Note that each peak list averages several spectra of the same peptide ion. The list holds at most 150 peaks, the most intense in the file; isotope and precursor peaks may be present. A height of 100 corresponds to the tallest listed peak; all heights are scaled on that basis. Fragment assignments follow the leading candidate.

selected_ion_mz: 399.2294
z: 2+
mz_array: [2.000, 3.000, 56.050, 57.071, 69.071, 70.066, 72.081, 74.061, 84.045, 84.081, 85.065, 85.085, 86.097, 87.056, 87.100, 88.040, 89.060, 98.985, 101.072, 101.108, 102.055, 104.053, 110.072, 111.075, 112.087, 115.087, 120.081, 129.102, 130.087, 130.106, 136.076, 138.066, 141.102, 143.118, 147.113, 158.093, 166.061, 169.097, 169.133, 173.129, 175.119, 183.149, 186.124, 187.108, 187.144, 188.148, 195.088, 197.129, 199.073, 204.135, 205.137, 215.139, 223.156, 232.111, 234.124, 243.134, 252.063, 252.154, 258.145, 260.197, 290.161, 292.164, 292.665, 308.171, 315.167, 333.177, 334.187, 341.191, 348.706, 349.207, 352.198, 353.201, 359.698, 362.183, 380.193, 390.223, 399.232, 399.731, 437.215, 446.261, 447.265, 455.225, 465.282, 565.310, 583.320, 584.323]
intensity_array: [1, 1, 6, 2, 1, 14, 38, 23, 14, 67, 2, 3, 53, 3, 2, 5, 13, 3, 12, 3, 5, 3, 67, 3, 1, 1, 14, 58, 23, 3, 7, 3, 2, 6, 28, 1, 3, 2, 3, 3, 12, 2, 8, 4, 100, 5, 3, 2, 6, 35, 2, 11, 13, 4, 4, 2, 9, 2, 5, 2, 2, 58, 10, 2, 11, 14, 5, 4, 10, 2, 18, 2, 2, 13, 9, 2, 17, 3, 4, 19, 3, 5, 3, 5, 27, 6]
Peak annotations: 147.113 = y1 +K; 204.135 = y2 +G; 333.177 = y3 +E; 446.261 = y4 +L; 583.320 = y5 +H; 292.164 = y5^2; 348.706 = y6^2 +L; 215.139 = b2 +TL; 352.198 = b3 +H; 465.282 = b4 +L; 129.102 = y1-H2O; 130.087 = y1-NH3; 186.124 = y2-H2O; 187.108 = y2-NH3; 315.167 = y3-H2O; 565.310 = y5-H2O; 197.129 = b2-H2O; 334.187 = b3-H2O; 74.061 = a1; 187.144 = a2; 390.223 = parent-H2O^2; 399.232 = parent^2; 243.134 = int LE; 362.183 = int HLE-H2O; 380.193 = int HLE; 437.215 = int HLEG; 84.045 = imm(E-H2O); 84.081 = imm(K-NH3); 86.097 = imm(L/I); 101.108 = imm(K); 102.055 = imm(E); 110.072 = imm(H); 85.085 = imm(K-NH3) 13C; 87.100 = imm(L/I) 13C; 111.075 = imm(H) 13C; 130.106 = y1-H2O 13C; 188.148 = a2 13C; 205.137 = y2 13C; 292.665 = y5^2 13C; 349.207 = y6^2 13C; 353.201 = b3 13C; 399.731 = parent^2 13C; 447.265 = y4 13C; 584.323 = y5 13C
Sequence: TLHLEGK
Confidence: 0.99
Other possibilities: none
PTMs: none | Molecular formula: C35H60N10O11 | Bond coverage: 6 of 6 | Protein's organism: Escherichia coli

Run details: Sample from Escherichia coli. Precursor fragmentation: HCD.